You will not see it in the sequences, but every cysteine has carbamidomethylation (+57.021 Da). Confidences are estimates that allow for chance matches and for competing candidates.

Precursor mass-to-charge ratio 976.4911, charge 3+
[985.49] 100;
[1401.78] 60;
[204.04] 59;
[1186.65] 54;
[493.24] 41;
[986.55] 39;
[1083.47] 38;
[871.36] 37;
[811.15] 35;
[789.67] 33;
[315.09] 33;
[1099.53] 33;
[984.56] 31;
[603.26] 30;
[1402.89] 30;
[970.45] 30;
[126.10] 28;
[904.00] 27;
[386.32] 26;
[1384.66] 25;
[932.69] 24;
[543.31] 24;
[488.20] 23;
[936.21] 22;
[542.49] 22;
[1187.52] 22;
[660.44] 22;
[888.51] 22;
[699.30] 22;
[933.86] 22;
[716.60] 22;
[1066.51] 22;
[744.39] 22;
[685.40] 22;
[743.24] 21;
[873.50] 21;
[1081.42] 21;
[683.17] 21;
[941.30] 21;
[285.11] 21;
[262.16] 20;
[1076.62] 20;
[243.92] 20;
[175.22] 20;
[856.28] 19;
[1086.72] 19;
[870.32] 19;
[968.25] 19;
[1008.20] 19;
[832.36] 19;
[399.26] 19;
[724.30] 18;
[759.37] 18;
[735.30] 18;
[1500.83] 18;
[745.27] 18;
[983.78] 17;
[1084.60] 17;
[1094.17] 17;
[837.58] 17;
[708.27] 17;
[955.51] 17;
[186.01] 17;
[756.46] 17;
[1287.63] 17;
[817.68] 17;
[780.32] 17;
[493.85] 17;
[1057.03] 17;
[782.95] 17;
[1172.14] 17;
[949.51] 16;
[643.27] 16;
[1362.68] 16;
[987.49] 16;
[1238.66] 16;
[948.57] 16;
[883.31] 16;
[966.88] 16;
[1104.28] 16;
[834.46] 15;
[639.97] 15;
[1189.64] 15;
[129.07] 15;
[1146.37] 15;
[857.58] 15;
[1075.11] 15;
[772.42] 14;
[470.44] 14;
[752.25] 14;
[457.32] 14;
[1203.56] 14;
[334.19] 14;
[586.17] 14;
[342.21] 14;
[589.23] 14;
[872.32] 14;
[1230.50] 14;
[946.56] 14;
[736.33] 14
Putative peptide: AENAAEADVLVVSSAVNTSNPEVATALER 0.99
Calculated monoisotopic mass: 2926.4520 Da
Mass error: -0.2 ppm
Explained intensity: 37%
Bonds covered: 19 of 28
Measured neutral mass: 2926.451 Da
Peaks accounted for: 175.22 (y1), 315.09 (b3), 457.32 (b5), 488.20 (y4), 493.24 (y9++), 586.17 (b6), 589.23 (y5), 643.27 (y6-NH3), 660.44 (y6), 759.37 (y7), 772.42 (b8), 871.36 (b9 or b18++), 873.50 (y17++), 888.51 (y8), 984.56 (b10), 985.49 (y9), 986.55 (y9 isotope), 1066.51 (b11-NH3), 1083.47 (b11), 1084.60 (b11 isotope), 1099.53 (y10), 1186.65 (y11), 1187.52 (y11 isotope), 1287.63 (y12), 1384.66 (y13-NH3), 1401.78 (y13), 1402.89 (y13 isotope), 1500.83 (y14)

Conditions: Proteolysis was carried out with trypsin. Instrument: Orbitrap Fusion, HCD. Fragment m/z values are accurate only to about 0.5.